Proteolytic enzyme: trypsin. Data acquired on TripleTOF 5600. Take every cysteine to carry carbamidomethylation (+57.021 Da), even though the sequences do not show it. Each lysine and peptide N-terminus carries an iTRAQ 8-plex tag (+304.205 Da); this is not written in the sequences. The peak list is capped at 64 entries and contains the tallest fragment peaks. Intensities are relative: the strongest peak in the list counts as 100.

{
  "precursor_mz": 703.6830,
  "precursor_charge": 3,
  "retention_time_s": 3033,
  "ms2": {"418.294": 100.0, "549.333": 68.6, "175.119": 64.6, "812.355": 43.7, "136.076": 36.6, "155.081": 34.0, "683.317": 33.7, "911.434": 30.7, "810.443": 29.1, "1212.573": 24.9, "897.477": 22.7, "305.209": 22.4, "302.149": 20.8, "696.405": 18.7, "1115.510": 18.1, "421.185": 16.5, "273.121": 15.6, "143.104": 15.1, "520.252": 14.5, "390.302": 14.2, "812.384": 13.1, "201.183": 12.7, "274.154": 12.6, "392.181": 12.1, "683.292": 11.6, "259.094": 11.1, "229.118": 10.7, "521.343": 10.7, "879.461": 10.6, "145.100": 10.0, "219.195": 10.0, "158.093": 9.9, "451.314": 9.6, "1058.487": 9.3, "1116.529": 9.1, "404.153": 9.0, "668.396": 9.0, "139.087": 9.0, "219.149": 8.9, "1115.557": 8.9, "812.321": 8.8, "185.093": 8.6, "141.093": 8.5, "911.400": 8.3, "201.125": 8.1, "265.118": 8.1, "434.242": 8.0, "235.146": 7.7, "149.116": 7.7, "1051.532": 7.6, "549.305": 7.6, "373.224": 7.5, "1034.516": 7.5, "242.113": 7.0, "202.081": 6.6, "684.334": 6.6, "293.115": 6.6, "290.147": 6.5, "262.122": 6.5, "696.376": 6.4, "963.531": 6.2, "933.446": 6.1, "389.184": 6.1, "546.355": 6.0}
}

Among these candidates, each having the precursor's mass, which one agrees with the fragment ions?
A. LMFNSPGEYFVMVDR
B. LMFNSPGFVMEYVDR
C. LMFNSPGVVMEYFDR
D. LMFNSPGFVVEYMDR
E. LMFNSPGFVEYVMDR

E, which is LMFNSPGFVEYVMDR. Matched b and y ions by option: 11 for A, 12 for B, 10 for C, 13 for D and 15 for E.

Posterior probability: 0.99
Peak identities:
| m/z | ion |
|---|---|
| 136.076 | immonium Y |
| 155.081 | int. PG |
| 158.093 | y1-NH3 |
| 175.119 | y1 |
| 185.093 | int. SP |
| 201.125 | int. VE-CO |
| 202.081 | int. NS |
| 229.118 | int. VE |
| 242.113 | int. SPG |
| 265.118 | int. EY-CO |
| 273.121 | y2-NH3 |
| 290.147 | y2 |
| 293.115 | int. EY |
| 302.149 | int. PGF |
| 305.209 | cleaved tag |
| 389.184 | int. SPGF |
| 390.302 | a1 |
| 392.181 | int. VEY |
| 404.153 | y3-NH3 |
| 418.294 | b1 |
| 421.185 | y3 |
| 520.252 | y4 |
| 521.343 | a2 |
| 549.333 | b2 |
| 683.317 | y5 |
| 696.405 | b3 |
| 810.443 | b4 |
| 812.355 | y6 |
| 879.461 | b5-H2O |
| 897.477 | b5 |
| 911.434 | y7 |
| 1034.516 | b7-NH3 |
| 1058.487 | y8 |
| 1115.510 | y9 |
| 1212.573 | y10 |